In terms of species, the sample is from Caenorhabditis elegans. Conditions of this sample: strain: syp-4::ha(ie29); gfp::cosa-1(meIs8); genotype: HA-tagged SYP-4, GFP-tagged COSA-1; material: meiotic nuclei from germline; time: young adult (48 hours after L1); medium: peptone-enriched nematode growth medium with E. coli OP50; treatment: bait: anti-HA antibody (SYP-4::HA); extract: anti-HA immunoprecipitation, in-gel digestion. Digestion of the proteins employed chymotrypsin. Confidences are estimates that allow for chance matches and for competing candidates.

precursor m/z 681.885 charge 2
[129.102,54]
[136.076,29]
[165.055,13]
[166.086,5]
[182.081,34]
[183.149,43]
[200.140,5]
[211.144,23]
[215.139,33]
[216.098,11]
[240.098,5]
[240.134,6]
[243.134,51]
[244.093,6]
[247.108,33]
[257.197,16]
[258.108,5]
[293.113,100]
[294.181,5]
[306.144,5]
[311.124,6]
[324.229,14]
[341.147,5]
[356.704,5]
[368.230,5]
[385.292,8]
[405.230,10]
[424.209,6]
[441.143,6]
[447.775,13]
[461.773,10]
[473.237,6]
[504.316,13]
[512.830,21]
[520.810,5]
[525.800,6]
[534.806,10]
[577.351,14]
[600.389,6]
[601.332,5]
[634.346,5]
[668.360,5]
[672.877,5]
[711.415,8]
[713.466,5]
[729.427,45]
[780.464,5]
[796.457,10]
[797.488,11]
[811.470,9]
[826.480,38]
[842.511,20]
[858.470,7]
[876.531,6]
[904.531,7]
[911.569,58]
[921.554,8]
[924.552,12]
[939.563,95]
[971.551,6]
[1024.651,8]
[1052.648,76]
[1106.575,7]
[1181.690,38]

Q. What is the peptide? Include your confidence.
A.
* KKKTNEPILEY (0.99)

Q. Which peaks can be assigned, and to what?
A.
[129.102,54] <unassigned>
[136.076,29] <immonium Y>
[165.055,13] <unassigned>
[166.086,5] <unassigned>
[182.081,34] <y1>
[183.149,43] <internal PI-CO>
[200.140,5] <unassigned>
[211.144,23] <internal PI>
[215.139,33] <internal LE-CO>
[216.098,11] <internal TN>
[240.098,5] <unassigned>
[240.134,6] <unassigned>
[243.134,51] <internal LE>
[244.093,6] <internal NE>
[247.108,33] <unassigned>
[257.197,16] <b2>
[258.108,5] <unassigned>
[293.113,100] <y2-H2O>
[294.181,5] <unassigned>
[306.144,5] <unassigned>
[311.124,6] <y2>
[324.229,14] <internal PIL>
[341.147,5] <internal NEP>
[356.704,5] <b6-NH3++>
[368.230,5] <unassigned>
[385.292,8] <b3>
[405.230,10] <b7-NH3++>
[424.209,6] <y3>
[441.143,6] <unassigned>
[447.775,13] <unassigned>
[461.773,10] <b8-NH3++>
[473.237,6] <internal KTNE>
[504.316,13] <unassigned>
[512.830,21] <unassigned>
[520.810,5] <unassigned>
[525.800,6] <unassigned>
[534.806,10] <unassigned>
[577.351,14] <unassigned>
[600.389,6] <b5>
[601.332,5] <unassigned>
[634.346,5] <y5>
[668.360,5] <unassigned>
[672.877,5] <p-H2O++>
[711.415,8] <b6-H2O>
[713.466,5] <unassigned>
[729.427,45] <b6>
[780.464,5] <unassigned>
[796.457,10] <unassigned>
[797.488,11] <unassigned>
[811.470,9] <unassigned>
[826.480,38] <b7>
[842.511,20] <unassigned>
[858.470,7] <unassigned>
[876.531,6] <unassigned>
[904.531,7] <unassigned>
[911.569,58] <a8>
[921.554,8] <b8-H2O>
[924.552,12] <unassigned>
[939.563,95] <b8>
[971.551,6] <unassigned>
[1024.651,8] <a9>
[1052.648,76] <b9>
[1106.575,7] <y9>
[1181.690,38] <b10>

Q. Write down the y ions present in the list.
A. y1, y2, y3, y5 and y9.

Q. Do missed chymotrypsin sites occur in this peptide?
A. 1, namely after L9.